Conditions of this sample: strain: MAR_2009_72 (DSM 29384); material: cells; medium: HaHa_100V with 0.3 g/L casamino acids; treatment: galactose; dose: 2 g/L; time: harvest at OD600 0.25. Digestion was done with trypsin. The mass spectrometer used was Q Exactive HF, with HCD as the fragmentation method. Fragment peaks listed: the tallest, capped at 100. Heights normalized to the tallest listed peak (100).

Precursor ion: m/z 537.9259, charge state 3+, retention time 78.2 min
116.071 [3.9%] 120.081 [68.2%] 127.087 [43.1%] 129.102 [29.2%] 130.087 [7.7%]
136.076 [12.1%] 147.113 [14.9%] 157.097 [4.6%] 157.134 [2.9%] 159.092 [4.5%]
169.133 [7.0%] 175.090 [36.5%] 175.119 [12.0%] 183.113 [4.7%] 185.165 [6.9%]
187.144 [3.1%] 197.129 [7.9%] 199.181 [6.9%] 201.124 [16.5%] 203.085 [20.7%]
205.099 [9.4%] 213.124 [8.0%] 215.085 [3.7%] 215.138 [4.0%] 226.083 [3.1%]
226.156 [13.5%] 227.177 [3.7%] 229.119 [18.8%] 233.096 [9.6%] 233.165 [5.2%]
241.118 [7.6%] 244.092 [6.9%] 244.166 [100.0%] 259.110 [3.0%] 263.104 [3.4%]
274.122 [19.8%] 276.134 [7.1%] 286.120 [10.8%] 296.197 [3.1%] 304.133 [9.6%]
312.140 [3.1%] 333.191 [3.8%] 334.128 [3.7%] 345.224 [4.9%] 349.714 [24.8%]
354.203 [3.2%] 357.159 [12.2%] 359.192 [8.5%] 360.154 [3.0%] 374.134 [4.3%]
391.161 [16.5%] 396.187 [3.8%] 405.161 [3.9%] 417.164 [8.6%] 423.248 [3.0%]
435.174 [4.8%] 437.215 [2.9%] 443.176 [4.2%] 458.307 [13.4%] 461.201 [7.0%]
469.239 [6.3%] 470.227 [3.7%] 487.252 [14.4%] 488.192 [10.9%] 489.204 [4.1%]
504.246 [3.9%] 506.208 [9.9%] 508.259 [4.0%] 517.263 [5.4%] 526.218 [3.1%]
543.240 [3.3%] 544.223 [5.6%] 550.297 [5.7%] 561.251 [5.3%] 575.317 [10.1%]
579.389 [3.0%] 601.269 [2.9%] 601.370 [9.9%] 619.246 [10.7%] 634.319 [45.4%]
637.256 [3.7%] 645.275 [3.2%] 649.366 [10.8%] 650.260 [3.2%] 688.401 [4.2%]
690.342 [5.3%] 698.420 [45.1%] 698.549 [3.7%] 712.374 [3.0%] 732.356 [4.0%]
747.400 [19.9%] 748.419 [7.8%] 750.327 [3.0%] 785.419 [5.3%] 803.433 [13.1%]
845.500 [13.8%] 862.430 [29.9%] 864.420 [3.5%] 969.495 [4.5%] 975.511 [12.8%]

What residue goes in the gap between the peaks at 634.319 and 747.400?
The spacing of 113.081 matches leucine or isoleucine (L/I), whose residue mass is 113.084.

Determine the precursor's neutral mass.
A neutral mass of 1610.756 Da follows from (m/z − 1.00728) × 3.

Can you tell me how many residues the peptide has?
The peptide is 14 residues long.

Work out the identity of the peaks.
147.113 [y1 +K], 244.166 [y2 +P], 359.192 [y3 +D], 487.252 [y4 +Q], 634.319 [y5 +F], 747.400 [y6 +L], 862.430 [y7 +D], 975.511 [y8 +L], 203.085 [b2 +AM], 274.122 [b3 +A], 405.161 [b4 +M], 506.208 [b5 +T], 637.256 [b6 +M], 750.327 [b7 +L], 129.102 [y1-H2O], 130.087 [y1-NH3], 226.156 [y2-H2O], 469.239 [y4-H2O], 470.227 [y4-NH3], 619.246 [b6-H2O], 175.090 [a2], 201.124 [internal-LD-CO], 205.099 [internal-MT-CO], 215.085 [internal-MT-H2O], 229.119 [internal-LD], 233.096 [internal-MT], 244.092 [internal-QD], 276.134 [internal-FQ], 286.120 [internal-AMT-H2O], 304.133 [internal-AMT], 391.161 [internal-FQD], 435.174 [internal-MAMT], 504.246 [internal-DLFQ], 120.081 [imm. F]

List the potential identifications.
1) AMAMTMLDLFQDPK (near certain, 99%)